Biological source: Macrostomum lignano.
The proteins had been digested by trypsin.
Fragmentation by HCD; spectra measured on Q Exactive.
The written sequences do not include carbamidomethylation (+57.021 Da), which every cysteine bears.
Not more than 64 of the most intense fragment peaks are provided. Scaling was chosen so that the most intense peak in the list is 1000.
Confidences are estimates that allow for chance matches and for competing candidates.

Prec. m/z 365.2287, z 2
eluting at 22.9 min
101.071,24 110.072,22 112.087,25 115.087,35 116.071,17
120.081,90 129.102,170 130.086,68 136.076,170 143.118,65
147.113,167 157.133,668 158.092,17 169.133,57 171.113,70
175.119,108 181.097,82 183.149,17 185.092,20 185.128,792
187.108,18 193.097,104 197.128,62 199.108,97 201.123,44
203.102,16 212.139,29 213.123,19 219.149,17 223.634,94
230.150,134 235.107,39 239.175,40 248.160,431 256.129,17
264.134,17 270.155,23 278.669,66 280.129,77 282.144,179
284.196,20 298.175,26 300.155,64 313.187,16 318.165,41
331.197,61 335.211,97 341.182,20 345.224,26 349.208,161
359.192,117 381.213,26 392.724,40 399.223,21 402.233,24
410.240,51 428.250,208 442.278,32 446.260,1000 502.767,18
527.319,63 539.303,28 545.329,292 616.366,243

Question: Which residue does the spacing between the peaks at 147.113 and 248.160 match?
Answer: Spacing 101.047 -> threonine (T), residue mass 101.048.

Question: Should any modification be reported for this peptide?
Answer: No.

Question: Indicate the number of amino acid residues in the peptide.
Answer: 7 residues.

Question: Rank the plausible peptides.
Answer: LAVPTTK
Estimated confidence: 99%

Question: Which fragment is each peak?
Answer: 446.260 (y4), 185.128 (b2), 157.133 (a2), 248.160 (y2), 545.329 (y5), 616.366 (y6), 428.250 (y4-H2O), 282.144 (internal PTT-H2O), 129.102 (y1-H2O), 147.113 (y1), 349.208 (y3), 230.150 (y2-H2O), 199.108 (internal PT), 223.634 (y4++), 181.097 (internal PT-H2O), 171.113 (internal AV), 130.086 (y1-NH3), 143.118 (internal AV-CO), 300.155 (internal PTT), 527.319 (y5-H2O), 197.128 (internal VP), 331.197 (y3-H2O), 169.133 (internal VP-CO), 298.175 (internal VPT), 399.223 (internal VPTT), 284.196 (b3), 185.092 (internal TT-H2O), 203.102 (internal TT)

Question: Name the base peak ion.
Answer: That's y4 at m/z 446.260, in other words the last 4 residues (PTTK), charge 1+.

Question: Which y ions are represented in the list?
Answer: y1, y2, y3, y4, y5 and y6.